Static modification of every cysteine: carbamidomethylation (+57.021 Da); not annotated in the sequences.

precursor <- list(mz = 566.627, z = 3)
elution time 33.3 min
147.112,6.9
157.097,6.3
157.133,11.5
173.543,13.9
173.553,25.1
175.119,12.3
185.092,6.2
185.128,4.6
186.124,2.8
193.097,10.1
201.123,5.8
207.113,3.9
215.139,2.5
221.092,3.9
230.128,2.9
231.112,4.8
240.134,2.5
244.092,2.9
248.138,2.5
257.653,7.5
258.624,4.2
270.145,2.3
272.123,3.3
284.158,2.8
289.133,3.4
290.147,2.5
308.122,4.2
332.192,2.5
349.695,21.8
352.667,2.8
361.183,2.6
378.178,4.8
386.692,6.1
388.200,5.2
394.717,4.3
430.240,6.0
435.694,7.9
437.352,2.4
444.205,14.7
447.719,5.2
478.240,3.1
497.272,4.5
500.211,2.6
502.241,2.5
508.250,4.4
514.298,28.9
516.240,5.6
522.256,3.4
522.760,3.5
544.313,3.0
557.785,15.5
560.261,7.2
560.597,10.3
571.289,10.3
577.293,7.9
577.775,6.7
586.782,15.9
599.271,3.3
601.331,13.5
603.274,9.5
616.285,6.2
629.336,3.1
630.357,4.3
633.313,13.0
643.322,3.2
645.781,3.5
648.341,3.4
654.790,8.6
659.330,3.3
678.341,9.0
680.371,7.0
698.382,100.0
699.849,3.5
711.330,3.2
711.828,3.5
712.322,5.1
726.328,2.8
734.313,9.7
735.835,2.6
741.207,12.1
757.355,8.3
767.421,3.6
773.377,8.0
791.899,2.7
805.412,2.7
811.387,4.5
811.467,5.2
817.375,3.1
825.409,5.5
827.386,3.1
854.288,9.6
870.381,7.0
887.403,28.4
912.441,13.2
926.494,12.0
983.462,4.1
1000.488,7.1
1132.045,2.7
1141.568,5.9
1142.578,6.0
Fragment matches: 157.097 = internal-PS-CO; 175.119 = y1; 185.092 = internal-PS; 257.653 = y4 2+; 272.123 = internal-K(fo)D; 289.133 = b2; 349.695 = y6 2+; 378.178 = b6-NH3 2+; 386.692 = b6 2+; 388.200 = b3; 435.694 = b7-NH3 2+; 444.205 = b7 2+; 497.272 = y4-NH3; 500.211 = internal-NNK(fo)D; 502.241 = b4; 514.298 = y4; 601.331 = y5; 616.285 = b5; 680.371 = y6-H2O; 698.382 = y6; 811.467 = y7; 870.381 = b7-NH3; 887.403 = b7; 926.494 = y8; 983.462 = b8-NH3; 1000.488 = b8
Peptide call: CKVNNK(fo)DLPSPIER 0.90
Modified residues: formylation on K6 | Elemental formula: C71H120N22O24S | Share of listed intensity explained: 43% | Bond coverage: 10 of 13 | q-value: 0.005 | Neutral mass: 1696.859 Da

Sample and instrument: The specimen is from Mus musculus. LPS-stimulated macrophage membrane/cytosolic protein extract immunoprecipitated with biotinylated antibodies on streptavidin beads; DTT/iodoacetamide, trypsin digestion, C18 desalting; nanoLC C18 50 cm, 80 min gradient, Orbitrap Fusion Lumos. Digestion protease: trypsin. The instrument was Orbitrap Fusion Lumos, and the fragmentation method was HCD.